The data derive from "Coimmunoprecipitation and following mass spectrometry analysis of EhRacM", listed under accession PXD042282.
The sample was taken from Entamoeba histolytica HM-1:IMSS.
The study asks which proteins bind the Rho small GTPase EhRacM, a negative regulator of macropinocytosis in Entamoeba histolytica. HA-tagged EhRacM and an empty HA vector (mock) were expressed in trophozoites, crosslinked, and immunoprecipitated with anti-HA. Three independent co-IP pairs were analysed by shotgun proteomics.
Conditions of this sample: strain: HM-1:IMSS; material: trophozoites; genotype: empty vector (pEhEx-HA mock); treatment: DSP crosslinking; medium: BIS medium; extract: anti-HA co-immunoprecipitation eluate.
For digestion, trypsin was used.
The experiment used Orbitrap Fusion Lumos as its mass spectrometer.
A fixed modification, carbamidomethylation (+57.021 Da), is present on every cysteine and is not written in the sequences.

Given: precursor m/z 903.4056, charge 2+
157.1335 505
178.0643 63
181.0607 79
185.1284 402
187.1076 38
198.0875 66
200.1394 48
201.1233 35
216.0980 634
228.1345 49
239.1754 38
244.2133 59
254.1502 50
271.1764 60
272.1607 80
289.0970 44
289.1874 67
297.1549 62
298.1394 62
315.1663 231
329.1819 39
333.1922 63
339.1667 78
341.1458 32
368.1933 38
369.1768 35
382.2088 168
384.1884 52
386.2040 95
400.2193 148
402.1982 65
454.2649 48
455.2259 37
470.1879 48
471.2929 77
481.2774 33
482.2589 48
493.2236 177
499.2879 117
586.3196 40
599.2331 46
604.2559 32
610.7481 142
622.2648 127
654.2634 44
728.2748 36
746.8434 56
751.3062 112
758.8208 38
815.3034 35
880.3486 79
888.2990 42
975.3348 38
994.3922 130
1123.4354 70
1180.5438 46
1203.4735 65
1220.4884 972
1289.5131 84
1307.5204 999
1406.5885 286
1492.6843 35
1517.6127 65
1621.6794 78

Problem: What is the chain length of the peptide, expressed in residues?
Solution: A total of 15 residues.

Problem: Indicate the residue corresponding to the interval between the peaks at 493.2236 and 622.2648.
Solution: With a residue mass of 129.0426, glutamate (E) matches the gap of 129.0412.

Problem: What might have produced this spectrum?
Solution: AISQVSPENEEECWK (0.99)

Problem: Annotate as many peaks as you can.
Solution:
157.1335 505 a2
178.0643 63 none
181.0607 79 none
185.1284 402 b2
187.1076 38 internal VS
198.0875 66 internal SQ-H2O
200.1394 48 internal QV-CO
201.1233 35 internal IS
216.0980 634 internal SQ
228.1345 49 internal QV
239.1754 38 none
244.2133 59 none
254.1502 50 b3-H2O
271.1764 60 none
272.1607 80 b3
289.0970 44 none
289.1874 67 none
297.1549 62 internal SQV-H2O
298.1394 62 none
315.1663 231 internal SQV
329.1819 39 internal ISQ
333.1922 63 y2
339.1667 78 none
341.1458 32 internal PEN
368.1933 38 none
369.1768 35 none
382.2088 168 b4-H2O
384.1884 52 none
386.2040 95 none
400.2193 148 b4
402.1982 65 internal SQVS
454.2649 48 none
455.2259 37 none
470.1879 48 internal PENE
471.2929 77 a5
481.2774 33 b5-H2O
482.2589 48 b5-NH3
493.2236 177 y3
499.2879 117 b5
586.3196 40 b6
599.2331 46 internal PENEE
604.2559 32 y4-H2O
610.7481 142 y9++
622.2648 127 y4
654.2634 44 y10++
728.2748 36 internal PENEEE
746.8434 56 none
751.3062 112 y5
758.8208 38 y12-H2O++
815.3034 35 none
880.3486 79 y6
888.2990 42 none
975.3348 38 none
994.3922 130 y7
1123.4354 70 y8
1180.5438 46 none
1203.4735 65 none
1220.4884 972 y9
1289.5131 84 y10-H2O
1307.5204 999 y10
1406.5885 286 y11
1492.6843 35 none
1517.6127 65 y12-NH3
1621.6794 78 y13